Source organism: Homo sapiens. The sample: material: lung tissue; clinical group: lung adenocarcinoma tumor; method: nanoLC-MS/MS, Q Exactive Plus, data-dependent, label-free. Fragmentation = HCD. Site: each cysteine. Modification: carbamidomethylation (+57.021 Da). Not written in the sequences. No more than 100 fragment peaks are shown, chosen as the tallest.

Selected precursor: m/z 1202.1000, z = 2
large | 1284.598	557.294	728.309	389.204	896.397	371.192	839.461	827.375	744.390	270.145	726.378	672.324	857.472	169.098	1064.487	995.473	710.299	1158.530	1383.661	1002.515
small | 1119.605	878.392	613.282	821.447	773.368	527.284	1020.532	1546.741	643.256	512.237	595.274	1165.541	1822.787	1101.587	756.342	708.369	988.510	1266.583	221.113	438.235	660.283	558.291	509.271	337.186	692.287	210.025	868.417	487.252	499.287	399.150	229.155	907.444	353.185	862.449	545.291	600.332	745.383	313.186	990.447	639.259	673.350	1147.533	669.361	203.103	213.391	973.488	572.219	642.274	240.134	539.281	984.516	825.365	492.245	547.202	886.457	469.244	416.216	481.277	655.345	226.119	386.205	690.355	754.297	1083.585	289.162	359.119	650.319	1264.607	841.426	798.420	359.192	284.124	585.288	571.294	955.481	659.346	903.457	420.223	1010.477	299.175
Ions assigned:
  221.113 y2 +TT
  389.204 y4 +PA
  557.294 y6 +PA
  672.324 y7 +D
  773.368 y8 +T
  886.457 y9 +L
  1284.598 y13
  1383.661 y14 +V
  1546.741 y15 +Y
  359.192 b4
  545.291 b6 +SV
  673.350 b7 +Q
  744.390 b8 +A
  857.472 b9 +I
  1020.532 b10 +Y
  1119.605 b11 +V
  203.103 y2-H2O
  371.192 y4-H2O
  539.281 y6-H2O
  1266.583 y13-H2O
  240.134 b3-H2O
  527.284 b6-H2O
  655.345 b7-H2O
  726.378 b8-H2O
  839.461 b9-H2O
  1002.515 b10-H2O
  1101.587 b11-H2O
  169.098 internal PA
  270.145 internal PAT
  284.124 internal PAD
  313.186 internal QAI
  337.186 internal PAPA
  386.205 internal SVQA
  399.150 internal PADD
  416.216 internal TSVQ
  438.235 internal PAPAT
  512.237 internal PADDL
  613.282 internal PADDLT
Possible sequences:
* GSITSVQAIYVPADDLTDPAPATT (very high)
Theoretical neutral mass: 2402.1853 Da
Precursor error: +0.1 ppm
Cleavages seen: 13 of 23
Source protein: ATP synthase F(1) complex subunit beta, mitochondrial (ATP5F1B, P06576)
Location: 352-375
Species: Homo sapiens
Observed mass: 2402.185 Da